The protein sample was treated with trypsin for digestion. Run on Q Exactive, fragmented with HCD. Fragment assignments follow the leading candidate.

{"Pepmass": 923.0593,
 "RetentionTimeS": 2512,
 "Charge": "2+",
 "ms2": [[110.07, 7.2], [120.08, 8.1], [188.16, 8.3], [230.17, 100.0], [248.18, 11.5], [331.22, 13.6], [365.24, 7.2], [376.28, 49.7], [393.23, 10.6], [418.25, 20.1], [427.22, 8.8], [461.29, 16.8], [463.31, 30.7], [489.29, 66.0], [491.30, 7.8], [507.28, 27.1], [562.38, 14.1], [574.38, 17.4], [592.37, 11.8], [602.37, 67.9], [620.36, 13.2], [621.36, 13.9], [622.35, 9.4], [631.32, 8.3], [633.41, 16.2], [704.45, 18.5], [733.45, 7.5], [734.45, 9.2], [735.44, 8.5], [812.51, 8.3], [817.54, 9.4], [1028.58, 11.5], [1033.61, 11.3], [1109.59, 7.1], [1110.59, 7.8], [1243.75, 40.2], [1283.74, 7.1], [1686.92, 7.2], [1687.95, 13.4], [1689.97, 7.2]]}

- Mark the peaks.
  376.28 = y1 +K(+229.16); 463.31 = y2 +S; 562.38 = y3 +V; 633.41 = y4 +A; 704.45 = y5 +A; 817.54 = y6 +I; 1033.61 = y8 +SE; 1243.75 = y10 +PI; 331.22 = b1 +(+229.16)-T; 418.25 = b2 +S; 489.29 = b3 +A; 602.37 = b4 +L; 812.51 = b6 +PI; 1028.58 = b8 +SE; 1283.74 = b11 +IAA; 461.29 = a3; 574.38 = a4; 427.22 = PISE internal; 230.17 = cleaved tag

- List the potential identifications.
  (+229.16)-TSALPISEIAAVSK(+229.16) - firm